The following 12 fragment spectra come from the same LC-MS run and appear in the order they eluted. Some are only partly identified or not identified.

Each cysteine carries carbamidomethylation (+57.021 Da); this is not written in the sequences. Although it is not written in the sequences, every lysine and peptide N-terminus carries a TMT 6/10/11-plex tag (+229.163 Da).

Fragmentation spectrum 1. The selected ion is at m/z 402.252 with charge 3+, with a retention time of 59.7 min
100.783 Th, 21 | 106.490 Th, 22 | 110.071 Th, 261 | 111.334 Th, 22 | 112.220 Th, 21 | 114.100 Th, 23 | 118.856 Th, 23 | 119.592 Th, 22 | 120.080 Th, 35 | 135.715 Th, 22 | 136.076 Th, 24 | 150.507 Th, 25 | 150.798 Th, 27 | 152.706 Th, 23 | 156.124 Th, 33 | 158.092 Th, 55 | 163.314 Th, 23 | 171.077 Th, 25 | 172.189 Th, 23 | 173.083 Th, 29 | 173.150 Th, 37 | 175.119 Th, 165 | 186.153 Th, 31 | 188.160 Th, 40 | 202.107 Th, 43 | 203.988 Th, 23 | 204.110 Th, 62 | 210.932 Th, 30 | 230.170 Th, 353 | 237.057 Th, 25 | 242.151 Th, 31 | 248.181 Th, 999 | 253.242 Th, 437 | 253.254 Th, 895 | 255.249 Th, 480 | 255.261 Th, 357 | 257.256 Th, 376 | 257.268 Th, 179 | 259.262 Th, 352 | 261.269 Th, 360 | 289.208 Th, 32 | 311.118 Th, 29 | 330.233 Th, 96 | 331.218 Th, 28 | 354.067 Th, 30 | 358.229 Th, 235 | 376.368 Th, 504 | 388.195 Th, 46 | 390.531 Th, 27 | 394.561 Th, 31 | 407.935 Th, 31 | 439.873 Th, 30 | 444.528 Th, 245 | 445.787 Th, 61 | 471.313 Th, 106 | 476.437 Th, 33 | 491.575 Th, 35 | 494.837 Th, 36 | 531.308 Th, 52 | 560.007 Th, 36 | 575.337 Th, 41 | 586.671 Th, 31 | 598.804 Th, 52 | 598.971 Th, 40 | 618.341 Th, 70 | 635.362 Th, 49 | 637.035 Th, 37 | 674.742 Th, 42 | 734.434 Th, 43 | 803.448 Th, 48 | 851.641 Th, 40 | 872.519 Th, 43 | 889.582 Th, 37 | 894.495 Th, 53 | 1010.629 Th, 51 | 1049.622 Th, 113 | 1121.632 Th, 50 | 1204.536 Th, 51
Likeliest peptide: no reliable match
Measured neutral mass: 1203.734 Da

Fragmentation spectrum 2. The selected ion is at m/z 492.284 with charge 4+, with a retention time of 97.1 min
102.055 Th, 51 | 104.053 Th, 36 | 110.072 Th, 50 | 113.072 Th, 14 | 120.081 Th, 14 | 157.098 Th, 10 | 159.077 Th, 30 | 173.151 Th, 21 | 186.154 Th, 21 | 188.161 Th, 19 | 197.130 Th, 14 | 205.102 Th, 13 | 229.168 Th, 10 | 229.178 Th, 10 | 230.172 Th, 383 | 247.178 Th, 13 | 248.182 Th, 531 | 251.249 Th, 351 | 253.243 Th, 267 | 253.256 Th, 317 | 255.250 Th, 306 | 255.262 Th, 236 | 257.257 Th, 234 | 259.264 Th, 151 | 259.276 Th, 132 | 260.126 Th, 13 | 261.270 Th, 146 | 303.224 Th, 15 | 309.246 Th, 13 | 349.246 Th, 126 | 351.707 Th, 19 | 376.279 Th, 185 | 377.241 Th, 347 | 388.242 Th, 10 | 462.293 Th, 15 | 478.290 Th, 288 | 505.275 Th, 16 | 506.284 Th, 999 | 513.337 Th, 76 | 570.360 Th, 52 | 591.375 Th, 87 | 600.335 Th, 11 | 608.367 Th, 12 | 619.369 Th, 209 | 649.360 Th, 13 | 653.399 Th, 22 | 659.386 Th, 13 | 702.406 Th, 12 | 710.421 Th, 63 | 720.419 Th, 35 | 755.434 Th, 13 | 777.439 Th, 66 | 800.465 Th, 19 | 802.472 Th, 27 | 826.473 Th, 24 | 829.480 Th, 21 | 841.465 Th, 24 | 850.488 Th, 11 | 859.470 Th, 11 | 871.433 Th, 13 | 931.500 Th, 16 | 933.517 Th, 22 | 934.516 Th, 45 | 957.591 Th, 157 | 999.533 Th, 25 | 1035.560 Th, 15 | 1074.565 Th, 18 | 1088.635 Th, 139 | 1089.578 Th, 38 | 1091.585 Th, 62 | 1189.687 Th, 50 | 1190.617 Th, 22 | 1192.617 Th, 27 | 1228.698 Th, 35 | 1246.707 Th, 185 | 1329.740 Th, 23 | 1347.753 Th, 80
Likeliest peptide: FLEGFRLPGESQK
Certainty: 0.40
Alternatives: none
Measured neutral mass: 1965.107 Da
Ion assignments:
tag ion 230.172
b1 377.241
b3 619.369
y1 376.279
b9 1246.707
a1 349.246
y3 591.375
y10 1347.753
y5 777.439
immonium E 102.055
b8 1189.687
b9-H2O 1228.698
y4 720.419
y10-H2O 1329.740
y4-H2O++ 351.707
immonium F 120.081
y4-H2O 702.406

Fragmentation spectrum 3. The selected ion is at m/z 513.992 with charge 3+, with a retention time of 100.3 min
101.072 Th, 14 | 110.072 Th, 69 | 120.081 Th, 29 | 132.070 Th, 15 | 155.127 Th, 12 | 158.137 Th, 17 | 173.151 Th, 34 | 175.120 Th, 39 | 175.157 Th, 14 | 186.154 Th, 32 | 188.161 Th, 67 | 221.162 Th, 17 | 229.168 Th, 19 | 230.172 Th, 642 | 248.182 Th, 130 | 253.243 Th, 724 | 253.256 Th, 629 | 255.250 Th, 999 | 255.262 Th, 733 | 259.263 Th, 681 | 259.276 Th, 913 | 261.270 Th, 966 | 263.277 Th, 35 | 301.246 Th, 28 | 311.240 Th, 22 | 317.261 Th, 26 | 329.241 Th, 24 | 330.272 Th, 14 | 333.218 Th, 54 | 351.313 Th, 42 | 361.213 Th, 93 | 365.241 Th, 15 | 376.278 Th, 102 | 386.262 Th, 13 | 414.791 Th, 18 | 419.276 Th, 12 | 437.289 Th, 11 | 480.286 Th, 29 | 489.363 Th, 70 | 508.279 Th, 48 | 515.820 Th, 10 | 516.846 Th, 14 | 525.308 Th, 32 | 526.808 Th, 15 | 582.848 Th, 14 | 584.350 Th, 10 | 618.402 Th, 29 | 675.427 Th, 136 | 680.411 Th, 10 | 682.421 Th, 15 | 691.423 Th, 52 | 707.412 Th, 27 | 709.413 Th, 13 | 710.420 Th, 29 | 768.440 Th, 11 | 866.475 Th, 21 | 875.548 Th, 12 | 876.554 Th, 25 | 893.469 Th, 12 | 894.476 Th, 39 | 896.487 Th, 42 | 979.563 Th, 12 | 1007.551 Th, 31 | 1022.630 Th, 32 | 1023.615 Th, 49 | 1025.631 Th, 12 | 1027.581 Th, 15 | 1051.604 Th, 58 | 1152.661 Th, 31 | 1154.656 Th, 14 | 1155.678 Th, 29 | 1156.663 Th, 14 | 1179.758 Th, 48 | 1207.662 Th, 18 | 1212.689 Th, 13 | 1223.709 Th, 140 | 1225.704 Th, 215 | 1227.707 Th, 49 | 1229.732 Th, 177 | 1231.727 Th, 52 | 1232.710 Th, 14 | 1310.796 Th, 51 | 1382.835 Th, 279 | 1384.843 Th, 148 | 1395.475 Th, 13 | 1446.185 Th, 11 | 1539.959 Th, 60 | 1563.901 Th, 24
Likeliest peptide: MFKGELK
Certainty: 0.90
Alternatives: none
Chemical formula: C63[13C]12H125N12[15N]3O16S
Protein: Hydroxysteroid dehydrogenase-like protein 2 (MGAL_10B011465, A0A8B6BVE0)
Protein positions: 376-382
Measured neutral mass: 1538.954 Da
Ion assignments:
tag ion 230.172
y4 675.427
y1 376.278
b1 361.213
y2 489.363
p 1539.959
b5 1051.604
a1 333.218
a5 1023.615
b2 508.279
y6 1179.758
immonium F 120.081
a2 480.286
y3 618.402
y5++ 516.846
b6++ 582.848

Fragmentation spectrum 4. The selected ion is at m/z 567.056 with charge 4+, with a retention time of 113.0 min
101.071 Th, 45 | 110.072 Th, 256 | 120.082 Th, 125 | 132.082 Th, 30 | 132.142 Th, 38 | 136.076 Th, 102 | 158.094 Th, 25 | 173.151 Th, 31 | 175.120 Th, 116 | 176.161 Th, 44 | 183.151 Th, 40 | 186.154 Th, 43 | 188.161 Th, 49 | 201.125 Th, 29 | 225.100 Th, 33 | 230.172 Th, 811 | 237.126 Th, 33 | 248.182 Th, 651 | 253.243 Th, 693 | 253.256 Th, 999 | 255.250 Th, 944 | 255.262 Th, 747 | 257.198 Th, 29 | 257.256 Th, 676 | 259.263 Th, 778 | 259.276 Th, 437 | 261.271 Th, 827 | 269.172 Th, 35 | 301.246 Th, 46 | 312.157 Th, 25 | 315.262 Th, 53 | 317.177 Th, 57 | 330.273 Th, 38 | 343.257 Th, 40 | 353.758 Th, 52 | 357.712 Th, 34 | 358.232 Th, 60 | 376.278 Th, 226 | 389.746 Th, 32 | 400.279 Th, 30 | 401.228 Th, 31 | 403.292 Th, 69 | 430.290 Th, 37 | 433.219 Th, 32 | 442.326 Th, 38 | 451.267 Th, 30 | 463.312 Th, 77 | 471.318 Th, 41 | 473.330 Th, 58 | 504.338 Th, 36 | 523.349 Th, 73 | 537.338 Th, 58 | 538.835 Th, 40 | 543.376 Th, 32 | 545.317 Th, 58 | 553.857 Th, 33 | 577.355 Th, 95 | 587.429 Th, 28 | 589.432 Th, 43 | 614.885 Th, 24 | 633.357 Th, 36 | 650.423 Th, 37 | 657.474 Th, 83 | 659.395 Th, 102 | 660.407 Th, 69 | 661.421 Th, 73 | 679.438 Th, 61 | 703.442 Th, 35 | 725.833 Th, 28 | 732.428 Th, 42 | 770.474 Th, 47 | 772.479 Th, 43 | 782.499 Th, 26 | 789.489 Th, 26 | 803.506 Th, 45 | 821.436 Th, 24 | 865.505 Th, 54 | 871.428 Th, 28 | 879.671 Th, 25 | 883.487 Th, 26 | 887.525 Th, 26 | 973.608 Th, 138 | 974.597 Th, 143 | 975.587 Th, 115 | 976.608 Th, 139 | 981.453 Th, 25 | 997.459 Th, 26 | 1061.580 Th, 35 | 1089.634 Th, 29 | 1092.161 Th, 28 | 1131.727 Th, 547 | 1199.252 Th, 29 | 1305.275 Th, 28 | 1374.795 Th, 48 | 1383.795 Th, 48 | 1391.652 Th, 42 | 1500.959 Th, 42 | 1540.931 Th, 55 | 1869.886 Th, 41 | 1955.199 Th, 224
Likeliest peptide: no reliable match
Measured neutral mass: 2264.195 Da

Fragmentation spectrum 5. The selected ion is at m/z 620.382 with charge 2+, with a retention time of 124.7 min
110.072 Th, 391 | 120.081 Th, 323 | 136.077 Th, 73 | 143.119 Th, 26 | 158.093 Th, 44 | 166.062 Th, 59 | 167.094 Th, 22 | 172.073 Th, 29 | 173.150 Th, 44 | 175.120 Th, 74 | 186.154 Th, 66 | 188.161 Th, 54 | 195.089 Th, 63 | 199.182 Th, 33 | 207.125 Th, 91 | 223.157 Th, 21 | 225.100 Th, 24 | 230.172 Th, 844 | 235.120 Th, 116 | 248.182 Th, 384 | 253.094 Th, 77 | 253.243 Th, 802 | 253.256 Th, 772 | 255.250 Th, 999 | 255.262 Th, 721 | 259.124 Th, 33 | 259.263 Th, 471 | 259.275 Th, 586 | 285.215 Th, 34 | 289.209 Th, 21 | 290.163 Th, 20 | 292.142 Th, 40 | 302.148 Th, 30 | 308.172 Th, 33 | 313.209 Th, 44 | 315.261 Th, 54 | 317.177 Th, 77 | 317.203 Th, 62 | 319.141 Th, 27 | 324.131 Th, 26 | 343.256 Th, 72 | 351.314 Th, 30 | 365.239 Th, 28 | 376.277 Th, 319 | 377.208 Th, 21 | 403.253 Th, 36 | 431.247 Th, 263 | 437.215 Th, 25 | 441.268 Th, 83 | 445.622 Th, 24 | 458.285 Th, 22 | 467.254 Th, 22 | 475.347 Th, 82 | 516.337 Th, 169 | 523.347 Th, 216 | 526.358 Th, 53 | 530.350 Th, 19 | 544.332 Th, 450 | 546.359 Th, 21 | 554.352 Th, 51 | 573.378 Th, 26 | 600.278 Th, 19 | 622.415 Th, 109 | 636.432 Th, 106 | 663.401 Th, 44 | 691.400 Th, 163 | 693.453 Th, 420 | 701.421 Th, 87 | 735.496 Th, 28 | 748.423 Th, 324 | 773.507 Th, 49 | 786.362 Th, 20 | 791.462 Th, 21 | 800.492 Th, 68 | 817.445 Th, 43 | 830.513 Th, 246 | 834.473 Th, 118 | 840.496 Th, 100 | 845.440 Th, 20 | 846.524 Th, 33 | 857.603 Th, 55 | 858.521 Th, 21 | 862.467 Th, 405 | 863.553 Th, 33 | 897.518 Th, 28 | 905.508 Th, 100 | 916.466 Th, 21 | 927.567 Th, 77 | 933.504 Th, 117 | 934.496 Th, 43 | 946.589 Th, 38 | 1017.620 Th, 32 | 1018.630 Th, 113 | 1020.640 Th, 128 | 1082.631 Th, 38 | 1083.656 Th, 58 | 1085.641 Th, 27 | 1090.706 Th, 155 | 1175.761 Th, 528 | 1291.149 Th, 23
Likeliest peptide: unidentified
Measured neutral mass: 1238.749 Da
Part of the spectrum fits: SNIFGNAPHGLFK/3 at m/z 620.69, with y1 376.277, b2 431.247, y2 523.347, b3 544.332, y3 636.432, b4 691.400, y4 693.453, b5 748.423, y5 830.513, b6 862.467, y6 927.567, b7 933.504

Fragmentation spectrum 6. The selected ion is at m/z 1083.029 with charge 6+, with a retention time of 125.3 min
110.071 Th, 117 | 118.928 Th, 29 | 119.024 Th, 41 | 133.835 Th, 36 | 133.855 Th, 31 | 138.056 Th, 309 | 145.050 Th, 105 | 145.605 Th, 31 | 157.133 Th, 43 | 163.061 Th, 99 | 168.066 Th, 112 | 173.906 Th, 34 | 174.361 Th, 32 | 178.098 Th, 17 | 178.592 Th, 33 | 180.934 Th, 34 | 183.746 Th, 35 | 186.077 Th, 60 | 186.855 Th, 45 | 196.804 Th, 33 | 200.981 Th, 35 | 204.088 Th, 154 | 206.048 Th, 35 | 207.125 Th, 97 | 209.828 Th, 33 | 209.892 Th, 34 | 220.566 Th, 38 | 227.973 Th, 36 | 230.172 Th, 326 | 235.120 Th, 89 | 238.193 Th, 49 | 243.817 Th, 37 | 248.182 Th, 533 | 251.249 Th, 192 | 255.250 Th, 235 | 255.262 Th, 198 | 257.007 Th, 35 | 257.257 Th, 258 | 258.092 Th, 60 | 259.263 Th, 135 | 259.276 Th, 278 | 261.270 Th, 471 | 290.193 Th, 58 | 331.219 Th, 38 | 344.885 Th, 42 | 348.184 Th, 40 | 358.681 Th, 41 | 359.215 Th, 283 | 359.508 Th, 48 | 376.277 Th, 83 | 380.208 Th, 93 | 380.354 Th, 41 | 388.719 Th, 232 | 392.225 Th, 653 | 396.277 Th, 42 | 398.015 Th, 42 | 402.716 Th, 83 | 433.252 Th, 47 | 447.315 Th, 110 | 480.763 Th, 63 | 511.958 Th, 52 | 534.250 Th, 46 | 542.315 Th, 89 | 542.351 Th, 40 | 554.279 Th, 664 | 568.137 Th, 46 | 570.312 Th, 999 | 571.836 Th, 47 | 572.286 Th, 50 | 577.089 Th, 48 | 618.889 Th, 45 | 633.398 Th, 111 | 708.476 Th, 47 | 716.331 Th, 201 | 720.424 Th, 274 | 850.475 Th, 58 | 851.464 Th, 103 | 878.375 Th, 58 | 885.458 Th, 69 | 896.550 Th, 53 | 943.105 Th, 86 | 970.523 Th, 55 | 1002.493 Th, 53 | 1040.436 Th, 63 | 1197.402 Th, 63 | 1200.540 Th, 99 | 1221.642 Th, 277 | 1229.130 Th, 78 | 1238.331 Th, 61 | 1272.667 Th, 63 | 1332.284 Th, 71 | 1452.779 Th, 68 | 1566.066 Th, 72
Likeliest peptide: not identified
Measured neutral mass: 6492.130 Da

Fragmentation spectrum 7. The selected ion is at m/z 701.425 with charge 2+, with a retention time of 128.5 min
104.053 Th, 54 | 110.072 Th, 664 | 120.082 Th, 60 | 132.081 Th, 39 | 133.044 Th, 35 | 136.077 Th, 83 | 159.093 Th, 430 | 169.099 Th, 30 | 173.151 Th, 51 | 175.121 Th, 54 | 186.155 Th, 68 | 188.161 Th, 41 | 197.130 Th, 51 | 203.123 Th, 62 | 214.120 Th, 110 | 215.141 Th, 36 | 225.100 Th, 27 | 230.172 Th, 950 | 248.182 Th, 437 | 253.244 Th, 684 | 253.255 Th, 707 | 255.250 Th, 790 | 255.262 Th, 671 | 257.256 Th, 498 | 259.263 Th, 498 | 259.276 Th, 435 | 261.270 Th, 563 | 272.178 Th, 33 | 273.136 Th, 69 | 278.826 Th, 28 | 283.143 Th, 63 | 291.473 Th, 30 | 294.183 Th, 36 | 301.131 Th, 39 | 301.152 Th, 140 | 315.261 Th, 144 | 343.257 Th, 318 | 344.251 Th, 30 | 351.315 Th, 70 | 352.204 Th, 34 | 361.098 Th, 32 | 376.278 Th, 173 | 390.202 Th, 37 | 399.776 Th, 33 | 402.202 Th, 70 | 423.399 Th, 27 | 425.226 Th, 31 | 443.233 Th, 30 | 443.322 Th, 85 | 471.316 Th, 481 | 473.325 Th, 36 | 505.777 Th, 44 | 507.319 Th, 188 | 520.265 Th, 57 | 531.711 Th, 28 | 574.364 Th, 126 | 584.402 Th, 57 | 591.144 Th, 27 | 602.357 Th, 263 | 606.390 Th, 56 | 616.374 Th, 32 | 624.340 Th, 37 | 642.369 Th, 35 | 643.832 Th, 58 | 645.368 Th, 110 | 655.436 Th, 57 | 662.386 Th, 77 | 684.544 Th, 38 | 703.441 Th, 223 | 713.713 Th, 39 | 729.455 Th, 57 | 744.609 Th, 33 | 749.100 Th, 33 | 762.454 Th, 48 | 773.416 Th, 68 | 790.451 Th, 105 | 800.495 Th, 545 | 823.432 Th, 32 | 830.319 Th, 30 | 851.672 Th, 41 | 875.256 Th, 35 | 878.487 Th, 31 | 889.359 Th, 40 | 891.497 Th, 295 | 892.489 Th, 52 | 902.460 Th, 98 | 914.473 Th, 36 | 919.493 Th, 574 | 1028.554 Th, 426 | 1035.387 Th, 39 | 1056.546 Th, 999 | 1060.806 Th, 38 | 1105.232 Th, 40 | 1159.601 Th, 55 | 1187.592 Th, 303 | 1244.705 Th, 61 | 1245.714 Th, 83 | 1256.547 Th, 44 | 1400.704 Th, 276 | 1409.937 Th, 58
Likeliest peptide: LQMPPVMK
Certainty: 0.90
Alternatives: none
Chemical formula: C58[13C]8H114N12[15N]2O14S2
Protein: Small subunit ribosomal protein S22 (MGAL_10B065374, A0A8B6G750)
Protein positions: 104-111
Measured neutral mass: 1400.835 Da
Ion assignments:
tag ion 230.172
y5 800.495
b2 471.316
b1 343.257
b3 602.357
y4 703.441
y2 507.319
y1 376.278
a1 315.261
a3 574.364
a2 443.322
y3 606.390
immonium M 104.053

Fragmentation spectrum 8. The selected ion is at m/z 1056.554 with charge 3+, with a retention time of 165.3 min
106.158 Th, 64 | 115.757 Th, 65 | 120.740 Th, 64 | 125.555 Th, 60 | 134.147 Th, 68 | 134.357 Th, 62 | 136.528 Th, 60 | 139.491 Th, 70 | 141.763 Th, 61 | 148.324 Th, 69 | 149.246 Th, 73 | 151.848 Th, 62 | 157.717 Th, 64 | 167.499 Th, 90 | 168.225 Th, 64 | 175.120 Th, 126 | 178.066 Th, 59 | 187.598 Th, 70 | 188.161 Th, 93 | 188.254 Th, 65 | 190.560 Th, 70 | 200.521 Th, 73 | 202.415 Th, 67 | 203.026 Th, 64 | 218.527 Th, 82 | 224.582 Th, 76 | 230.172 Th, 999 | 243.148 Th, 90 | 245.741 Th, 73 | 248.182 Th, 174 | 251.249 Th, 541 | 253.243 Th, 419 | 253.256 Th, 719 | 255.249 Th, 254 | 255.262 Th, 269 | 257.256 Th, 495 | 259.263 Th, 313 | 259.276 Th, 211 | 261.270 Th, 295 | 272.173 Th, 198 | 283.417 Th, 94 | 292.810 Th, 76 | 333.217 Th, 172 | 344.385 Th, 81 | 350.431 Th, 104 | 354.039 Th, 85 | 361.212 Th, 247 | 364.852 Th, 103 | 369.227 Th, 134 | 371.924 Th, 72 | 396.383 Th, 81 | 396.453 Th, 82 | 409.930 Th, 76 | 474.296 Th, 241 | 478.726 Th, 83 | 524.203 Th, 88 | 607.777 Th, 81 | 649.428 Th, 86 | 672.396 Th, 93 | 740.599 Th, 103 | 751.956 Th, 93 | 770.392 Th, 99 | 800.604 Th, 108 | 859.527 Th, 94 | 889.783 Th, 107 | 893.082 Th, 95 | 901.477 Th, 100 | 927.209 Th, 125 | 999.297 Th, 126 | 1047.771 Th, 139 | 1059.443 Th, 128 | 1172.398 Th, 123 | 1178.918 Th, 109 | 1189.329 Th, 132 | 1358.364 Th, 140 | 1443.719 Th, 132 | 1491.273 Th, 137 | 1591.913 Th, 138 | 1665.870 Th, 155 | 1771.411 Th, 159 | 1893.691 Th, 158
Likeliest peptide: MLPTLLKPGWTFCYACEANSPPR
Certainty: 0.85
Alternatives: none
Chemical formula: C138[13C]8H225N33[15N]2O37S3
Protein: Palmitoyltransferase (MGAL_10B073946, A0A8B6GCR7)
Protein positions: 83-105
Measured neutral mass: 3166.640 Da
Ion assignments:
tag ion 230.172
b1 361.212
b2 474.296
y2 272.173
a1 333.217
y3 369.227
y1 175.120
b4 672.396

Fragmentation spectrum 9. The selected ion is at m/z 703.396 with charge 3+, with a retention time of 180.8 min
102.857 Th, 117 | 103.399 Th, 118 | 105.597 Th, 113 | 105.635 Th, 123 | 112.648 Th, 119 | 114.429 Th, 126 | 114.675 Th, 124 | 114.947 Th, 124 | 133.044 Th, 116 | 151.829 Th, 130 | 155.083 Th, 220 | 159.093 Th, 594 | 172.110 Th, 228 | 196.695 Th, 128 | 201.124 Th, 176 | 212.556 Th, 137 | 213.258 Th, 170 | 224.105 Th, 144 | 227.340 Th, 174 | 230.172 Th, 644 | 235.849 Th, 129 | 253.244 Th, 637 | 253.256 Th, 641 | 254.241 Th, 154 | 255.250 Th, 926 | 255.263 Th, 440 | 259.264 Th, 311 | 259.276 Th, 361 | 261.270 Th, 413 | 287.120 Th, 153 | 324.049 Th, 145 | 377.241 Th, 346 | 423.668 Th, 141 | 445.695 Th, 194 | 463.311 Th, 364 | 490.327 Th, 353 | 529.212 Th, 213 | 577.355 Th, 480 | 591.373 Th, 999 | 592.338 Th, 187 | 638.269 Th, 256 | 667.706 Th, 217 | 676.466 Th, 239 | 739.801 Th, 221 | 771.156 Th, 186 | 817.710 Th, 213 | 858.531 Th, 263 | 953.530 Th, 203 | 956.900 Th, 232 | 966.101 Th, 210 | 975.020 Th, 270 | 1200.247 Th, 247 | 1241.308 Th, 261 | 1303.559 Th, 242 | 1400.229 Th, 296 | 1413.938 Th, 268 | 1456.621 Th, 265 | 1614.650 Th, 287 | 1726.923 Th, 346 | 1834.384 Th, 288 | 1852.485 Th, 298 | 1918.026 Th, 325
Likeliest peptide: FITLPGCVDIWNSK
Certainty: 0.75
Alternatives: none
Measured neutral mass: 2107.166 Da
Ion assignments:
b3 591.373
tag ion 230.172
immonium W 159.093
y3 577.355
y2 463.311
b2 490.327
b1 377.241
b6 858.531
immonium C(cam) 133.044

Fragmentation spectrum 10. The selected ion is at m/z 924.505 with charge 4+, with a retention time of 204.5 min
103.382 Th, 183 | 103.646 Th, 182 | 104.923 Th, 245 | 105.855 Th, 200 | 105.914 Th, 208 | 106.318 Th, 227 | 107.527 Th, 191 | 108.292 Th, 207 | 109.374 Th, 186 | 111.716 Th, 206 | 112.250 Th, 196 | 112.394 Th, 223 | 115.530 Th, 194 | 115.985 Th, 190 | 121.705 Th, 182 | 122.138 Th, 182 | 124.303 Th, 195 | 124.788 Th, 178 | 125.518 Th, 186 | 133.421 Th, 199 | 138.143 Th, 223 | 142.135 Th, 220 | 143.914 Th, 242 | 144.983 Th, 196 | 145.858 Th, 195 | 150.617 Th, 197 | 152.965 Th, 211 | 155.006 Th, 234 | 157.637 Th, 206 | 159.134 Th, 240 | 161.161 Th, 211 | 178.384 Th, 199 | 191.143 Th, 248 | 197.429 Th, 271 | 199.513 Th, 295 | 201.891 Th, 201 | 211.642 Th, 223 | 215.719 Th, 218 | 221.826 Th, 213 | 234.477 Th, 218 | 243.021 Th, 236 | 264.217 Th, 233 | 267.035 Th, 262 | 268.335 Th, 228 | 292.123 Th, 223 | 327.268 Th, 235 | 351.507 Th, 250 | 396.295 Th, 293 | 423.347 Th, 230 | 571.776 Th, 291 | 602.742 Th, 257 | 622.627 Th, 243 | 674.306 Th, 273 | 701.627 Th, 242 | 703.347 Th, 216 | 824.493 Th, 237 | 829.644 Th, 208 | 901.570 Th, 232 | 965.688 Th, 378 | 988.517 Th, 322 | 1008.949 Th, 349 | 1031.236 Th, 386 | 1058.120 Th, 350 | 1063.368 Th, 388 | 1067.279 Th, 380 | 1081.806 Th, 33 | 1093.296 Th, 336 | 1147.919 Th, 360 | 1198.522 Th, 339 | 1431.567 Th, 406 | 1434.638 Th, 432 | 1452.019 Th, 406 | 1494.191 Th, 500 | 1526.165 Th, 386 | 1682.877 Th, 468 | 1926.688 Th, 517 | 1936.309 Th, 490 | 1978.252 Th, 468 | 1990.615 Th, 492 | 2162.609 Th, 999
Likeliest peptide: none found
Measured neutral mass: 3693.991 Da

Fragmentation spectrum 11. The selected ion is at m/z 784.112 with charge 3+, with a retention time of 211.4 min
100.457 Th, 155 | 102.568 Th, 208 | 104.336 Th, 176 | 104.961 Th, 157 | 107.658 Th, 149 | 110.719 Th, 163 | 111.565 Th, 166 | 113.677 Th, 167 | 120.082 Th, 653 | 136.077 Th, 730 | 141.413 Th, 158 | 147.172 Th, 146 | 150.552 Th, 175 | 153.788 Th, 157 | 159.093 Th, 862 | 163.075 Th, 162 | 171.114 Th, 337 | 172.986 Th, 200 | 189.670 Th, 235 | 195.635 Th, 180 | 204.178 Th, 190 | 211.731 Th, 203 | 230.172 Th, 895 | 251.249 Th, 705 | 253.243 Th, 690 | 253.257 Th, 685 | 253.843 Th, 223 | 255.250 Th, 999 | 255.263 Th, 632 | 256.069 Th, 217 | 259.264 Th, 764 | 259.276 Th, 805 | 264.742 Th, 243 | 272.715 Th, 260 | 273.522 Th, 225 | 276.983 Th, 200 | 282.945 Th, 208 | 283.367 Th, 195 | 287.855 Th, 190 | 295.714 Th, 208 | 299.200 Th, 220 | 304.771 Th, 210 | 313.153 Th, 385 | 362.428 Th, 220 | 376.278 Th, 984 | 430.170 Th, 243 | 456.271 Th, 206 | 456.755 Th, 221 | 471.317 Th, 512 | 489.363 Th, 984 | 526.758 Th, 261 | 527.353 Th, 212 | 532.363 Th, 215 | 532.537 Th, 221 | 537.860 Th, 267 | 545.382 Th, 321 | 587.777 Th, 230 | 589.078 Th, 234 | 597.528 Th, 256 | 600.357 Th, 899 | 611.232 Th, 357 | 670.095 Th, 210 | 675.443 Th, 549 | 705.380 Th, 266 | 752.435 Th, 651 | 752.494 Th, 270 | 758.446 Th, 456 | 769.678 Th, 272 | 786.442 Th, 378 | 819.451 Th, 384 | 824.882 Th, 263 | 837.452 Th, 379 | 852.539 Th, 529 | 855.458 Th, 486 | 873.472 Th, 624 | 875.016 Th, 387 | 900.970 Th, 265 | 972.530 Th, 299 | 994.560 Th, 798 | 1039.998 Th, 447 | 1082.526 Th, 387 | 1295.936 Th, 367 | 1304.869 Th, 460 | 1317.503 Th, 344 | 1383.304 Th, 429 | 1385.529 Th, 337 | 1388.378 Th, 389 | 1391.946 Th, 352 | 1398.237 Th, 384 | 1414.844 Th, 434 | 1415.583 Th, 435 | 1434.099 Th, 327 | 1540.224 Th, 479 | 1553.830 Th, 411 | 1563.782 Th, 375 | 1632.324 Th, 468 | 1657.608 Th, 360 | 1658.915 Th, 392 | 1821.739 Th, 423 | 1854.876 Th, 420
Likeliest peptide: GLAEWSVPTGGMFLWLK
Certainty: 0.95
Alternatives: none
Chemical formula: C107[13C]8H174N22[15N]2O26S
Protein: Kynurenine/alpha-aminoadipate aminotransferase, mitochondrial (MGAL_10B065152, A0A8B6CGY1)
Protein positions: 353-369
Measured neutral mass: 2349.314 Da
Ion assignments:
y2 489.363
y1 376.278
b4 600.357
tag ion 230.172
immonium W 159.093
immonium F 120.082
b6 873.472
y3 675.443
b3 471.317
b6-H2O 855.458
a5 758.446
b5 786.442
b7 972.530

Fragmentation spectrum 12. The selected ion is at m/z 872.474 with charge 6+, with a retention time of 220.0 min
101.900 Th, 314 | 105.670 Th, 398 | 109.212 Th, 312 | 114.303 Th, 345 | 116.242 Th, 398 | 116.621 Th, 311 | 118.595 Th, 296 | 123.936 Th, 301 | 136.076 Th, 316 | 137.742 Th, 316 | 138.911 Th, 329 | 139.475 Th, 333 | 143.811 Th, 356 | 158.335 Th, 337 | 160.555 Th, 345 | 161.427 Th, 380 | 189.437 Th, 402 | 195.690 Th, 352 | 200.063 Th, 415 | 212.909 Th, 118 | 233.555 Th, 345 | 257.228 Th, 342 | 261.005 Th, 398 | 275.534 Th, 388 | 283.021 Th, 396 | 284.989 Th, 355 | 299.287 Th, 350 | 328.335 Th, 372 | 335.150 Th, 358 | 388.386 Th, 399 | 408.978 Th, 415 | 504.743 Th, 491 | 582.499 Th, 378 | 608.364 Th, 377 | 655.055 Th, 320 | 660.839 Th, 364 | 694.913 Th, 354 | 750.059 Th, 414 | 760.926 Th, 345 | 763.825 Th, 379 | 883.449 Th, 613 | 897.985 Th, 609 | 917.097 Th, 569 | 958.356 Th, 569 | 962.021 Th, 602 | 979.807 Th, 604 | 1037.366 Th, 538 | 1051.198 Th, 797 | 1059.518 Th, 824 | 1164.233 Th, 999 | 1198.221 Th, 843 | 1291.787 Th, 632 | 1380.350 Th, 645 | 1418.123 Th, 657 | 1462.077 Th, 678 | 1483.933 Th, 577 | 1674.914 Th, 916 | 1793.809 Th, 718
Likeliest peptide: HLQLKVNADAIPQDQKFMFSIPDSLSINFGSVEVCPNNLR
Certainty: 0.60
Alternatives: none
Measured neutral mass: 5228.800 Da
Ion assignments:
y19++ 1059.518
b3 608.364

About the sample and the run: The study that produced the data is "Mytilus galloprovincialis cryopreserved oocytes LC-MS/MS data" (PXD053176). Taxonomy: Mytilus galloprovincialis. Sample details: material: oocytes; multiplexed conditions: seawater control, DMSO 1.5 M, ethylene glycol 1.5 M, each cryoprotectant with flash freezing or monitored slow freezing; fraction: 8. The digest was prepared with trypsin. Acquisition instrument: LTQ Orbitrap Elite.